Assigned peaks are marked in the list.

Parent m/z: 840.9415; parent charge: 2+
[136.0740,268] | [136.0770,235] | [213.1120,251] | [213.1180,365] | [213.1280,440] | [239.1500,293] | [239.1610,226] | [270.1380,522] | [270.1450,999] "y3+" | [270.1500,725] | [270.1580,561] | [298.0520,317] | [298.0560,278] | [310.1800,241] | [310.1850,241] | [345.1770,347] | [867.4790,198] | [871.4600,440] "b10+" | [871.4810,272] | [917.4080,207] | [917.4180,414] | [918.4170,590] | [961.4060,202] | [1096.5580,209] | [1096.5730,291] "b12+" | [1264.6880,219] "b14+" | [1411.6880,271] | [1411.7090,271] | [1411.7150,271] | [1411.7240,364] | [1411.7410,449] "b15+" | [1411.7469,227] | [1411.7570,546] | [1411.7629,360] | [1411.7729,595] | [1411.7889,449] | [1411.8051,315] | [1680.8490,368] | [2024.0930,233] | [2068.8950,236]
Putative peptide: GPPPAPSPGLPQPAFPPG (low, 60%)

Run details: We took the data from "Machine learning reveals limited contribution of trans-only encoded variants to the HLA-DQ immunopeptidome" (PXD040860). Species of origin: Homo sapiens. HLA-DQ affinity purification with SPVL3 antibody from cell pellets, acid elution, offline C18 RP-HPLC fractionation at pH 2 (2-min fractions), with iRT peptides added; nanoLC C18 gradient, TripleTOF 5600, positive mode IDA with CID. Proteolytic digestion was not part of the sample preparation. Data were collected on TripleTOF 5600.